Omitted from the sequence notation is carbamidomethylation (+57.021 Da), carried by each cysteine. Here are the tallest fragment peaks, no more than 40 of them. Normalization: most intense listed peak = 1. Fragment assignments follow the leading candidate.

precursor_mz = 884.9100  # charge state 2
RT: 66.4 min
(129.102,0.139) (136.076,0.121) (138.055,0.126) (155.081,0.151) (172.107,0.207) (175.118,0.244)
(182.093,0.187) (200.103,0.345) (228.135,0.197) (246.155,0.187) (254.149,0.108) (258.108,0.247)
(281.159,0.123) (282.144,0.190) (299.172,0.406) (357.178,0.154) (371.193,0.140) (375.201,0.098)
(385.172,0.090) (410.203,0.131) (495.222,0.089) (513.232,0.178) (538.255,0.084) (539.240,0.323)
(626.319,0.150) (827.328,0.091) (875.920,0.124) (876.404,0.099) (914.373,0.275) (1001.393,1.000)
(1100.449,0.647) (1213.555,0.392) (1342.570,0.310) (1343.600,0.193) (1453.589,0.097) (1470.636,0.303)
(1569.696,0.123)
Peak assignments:
1001.393 y8
1100.449 y9
299.172 b3
1213.555 y10
200.103 b2
539.240 b5-17
1342.570 y11
1470.636 y12
914.373 y7
258.108 internal QE
175.118 y1
172.107 a2
228.135 internal VQ
282.144 b3-17
182.093 b2-18
246.155 y2
371.193 internal QEL
410.203 b4-17
875.920 prec-18^2+
1569.696 y13
281.159 b3-18
136.076 Y immonium
876.404 prec-17^2+
375.201 y3
1453.589 y12-17
827.328 y6
538.255 b5-18
Likeliest peptide: QAVQELVSSCYEEAR [99%]
Chemical formula: C73H117N21O28S
Calculated mass: 1767.8098 Da
Precursor mass error: -2.4 ppm
Share of listed intensity explained: 83%
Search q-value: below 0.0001
Species: Rattus norvegicus
Precursor neutral mass: 1767.805 Da

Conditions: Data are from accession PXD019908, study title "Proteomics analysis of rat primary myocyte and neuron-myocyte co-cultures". In terms of species, the sample is from Rattus norvegicus. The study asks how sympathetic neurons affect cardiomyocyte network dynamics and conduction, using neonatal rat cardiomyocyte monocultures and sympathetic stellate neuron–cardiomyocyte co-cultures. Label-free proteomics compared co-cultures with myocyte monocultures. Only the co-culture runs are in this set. Peptides were generated by digestion with trypsin. The instrument used was Q Exactive.